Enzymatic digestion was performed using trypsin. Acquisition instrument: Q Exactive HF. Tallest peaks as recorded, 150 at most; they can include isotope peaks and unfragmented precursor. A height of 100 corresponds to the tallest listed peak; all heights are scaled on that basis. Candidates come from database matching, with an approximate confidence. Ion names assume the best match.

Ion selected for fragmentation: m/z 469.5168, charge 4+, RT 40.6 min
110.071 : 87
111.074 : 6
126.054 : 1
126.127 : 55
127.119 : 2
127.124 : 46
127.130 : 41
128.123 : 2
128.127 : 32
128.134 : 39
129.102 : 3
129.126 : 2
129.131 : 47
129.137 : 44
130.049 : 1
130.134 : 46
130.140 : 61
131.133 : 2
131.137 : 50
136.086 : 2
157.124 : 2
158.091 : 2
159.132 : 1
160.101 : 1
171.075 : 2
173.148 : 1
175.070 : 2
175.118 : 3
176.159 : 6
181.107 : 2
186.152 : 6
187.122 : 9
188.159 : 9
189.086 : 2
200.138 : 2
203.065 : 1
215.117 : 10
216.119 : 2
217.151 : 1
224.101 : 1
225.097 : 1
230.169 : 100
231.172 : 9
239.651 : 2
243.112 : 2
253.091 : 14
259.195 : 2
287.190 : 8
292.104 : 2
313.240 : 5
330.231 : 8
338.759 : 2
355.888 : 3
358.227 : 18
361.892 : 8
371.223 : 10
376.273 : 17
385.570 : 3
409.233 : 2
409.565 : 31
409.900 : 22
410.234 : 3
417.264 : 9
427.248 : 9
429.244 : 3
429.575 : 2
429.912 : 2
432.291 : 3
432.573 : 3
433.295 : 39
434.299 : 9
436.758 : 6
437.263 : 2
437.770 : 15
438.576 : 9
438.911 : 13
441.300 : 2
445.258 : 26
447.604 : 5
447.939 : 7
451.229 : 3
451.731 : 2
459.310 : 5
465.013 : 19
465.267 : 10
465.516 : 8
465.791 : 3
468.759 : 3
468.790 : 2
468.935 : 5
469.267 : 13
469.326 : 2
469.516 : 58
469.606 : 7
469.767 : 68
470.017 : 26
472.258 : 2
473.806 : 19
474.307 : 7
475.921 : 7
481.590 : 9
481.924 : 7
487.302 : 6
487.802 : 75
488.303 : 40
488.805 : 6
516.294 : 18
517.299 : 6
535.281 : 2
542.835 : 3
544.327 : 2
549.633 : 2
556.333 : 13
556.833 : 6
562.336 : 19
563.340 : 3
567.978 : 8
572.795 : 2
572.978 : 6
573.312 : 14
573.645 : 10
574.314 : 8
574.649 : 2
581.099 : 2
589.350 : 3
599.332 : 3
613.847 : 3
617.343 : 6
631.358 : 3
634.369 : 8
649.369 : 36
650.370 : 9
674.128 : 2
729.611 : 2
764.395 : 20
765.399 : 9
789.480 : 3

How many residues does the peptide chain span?
The peptide has 12 residues.

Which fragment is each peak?
y1	376.27
y2	433.30
y2^2	217.15
y3	562.34
y4	649.37
y5	764.40
y6^2	451.23
b1	287.19
b2	358.23
b3	445.26
b4	516.29
b5	617.34
b6^2	487.80
b7^2	556.33
b7^3	371.22
b8^2	613.85
b8^3	409.57
b9^3	438.58
b10^3	481.59
y3-H2O	544.33
y4-H2O	631.36
b3-H2O	427.25
b5-H2O	599.33
a1	259.20
a2	330.23
a3	417.26
a4	488.30
a5	589.35
parent-H2O^4	465.01
parent^4	469.52
internal-DS-CO	175.07
internal-DS	203.07
internal-HD-CO	225.10
internal-HD	253.09
internal-TK(+229.16)-H2O	441.30
internal-TK(+229.16)	459.31
H immonium	110.07
tag ion	230.17
reporter ion	126.13
reporter ion	127.12
reporter ion	127.12
reporter ion	127.13
reporter ion	128.12
reporter ion	128.13
reporter ion	128.13
reporter ion	129.13
reporter ion	129.13
reporter ion	129.14
reporter ion	130.13
reporter ion	130.14
reporter ion	131.13
reporter ion	131.14
H immonium iso1	111.07
tag ion iso1	231.17
b8^3 iso1	409.90
b8^3 iso2	410.23
y2 iso1	434.30
b9^3 iso1	438.91
y6^2 iso1	451.73
parent-H2O^4 iso1	465.27
parent-H2O^4 iso2	465.52
parent^4 iso1	469.77
parent^4 iso2	470.02
b10^3 iso1	481.92
b4 iso1	517.30
b7^2 iso1	556.83
y3 iso1	563.34
y4 iso1	650.37
y5 iso1	765.40

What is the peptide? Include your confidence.
(+229.16)-GASATK(+229.16)HDSEGK(+229.16), 99%

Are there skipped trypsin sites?
It contains 1, located after K6.

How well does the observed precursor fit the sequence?
Calc. m/z 469.5189, error -4.5 ppm.